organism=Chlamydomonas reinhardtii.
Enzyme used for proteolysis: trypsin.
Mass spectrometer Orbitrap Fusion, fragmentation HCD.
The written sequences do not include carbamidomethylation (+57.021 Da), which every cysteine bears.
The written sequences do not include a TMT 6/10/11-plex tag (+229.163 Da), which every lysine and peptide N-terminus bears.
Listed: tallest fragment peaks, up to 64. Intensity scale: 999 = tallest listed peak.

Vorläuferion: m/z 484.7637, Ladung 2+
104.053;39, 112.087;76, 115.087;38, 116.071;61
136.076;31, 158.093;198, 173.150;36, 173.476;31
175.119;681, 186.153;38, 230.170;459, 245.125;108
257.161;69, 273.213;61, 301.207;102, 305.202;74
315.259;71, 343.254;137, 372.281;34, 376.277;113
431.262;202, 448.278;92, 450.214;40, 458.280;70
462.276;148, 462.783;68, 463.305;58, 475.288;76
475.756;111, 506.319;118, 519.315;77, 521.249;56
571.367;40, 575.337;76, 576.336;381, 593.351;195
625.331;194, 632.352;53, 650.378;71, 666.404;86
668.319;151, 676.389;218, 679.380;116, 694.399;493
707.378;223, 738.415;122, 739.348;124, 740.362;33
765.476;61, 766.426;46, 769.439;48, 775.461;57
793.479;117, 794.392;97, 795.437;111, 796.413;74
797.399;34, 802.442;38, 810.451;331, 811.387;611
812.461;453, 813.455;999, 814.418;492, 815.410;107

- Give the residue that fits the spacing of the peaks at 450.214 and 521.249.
  The residue matching the gap of 71.035 is alanine (A), residue mass 71.037.

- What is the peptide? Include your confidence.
  - AFAGMSR, 0.99

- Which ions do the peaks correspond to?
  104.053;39 imm. M, 112.087;76 imm. R-NH3, 115.087;38 unknown, 116.071;61 unknown
136.076;31 unknown, 158.093;198 y1-NH3, 173.150;36 unknown, 173.476;31 unknown
175.119;681 y1, 186.153;38 unknown, 230.170;459 whole tag, 245.125;108 y2-NH3
257.161;69 unknown, 273.213;61 a1, 301.207;102 b1, 305.202;74 unknown
315.259;71 unknown, 343.254;137 unknown, 372.281;34 unknown, 376.277;113 unknown
431.262;202 unknown, 448.278;92 b2, 450.214;40 y4, 458.280;70 unknown
462.276;148 unknown, 462.783;68 unknown, 463.305;58 unknown, 475.288;76 unknown
475.756;111 precursor-H2O^2+, 506.319;118 unknown, 519.315;77 b3, 521.249;56 y5
571.367;40 unknown, 575.337;76 unknown, 576.336;381 b4, 593.351;195 unknown
625.331;194 unknown, 632.352;53 unknown, 650.378;71 unknown, 666.404;86 unknown
668.319;151 y6, 676.389;218 unknown, 679.380;116 a5, 694.399;493 unknown
707.378;223 b5, 738.415;122 unknown, 739.348;124 unknown, 740.362;33 unknown
765.476;61 unknown, 766.426;46 unknown, 769.439;48 unknown, 775.461;57 unknown
793.479;117 unknown, 794.392;97 unknown, 795.437;111 unknown, 796.413;74 unknown
797.399;34 unknown, 802.442;38 unknown, 810.451;331 unknown, 811.387;611 unknown
812.461;453 unknown, 813.455;999 unknown, 814.418;492 unknown, 815.410;107 unknown

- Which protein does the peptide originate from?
  Calcium-dependent protein kinase (CHLRE_13g571700v5, A8HSJ3), residues 345 to 351.

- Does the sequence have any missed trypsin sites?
  Zero missed sites.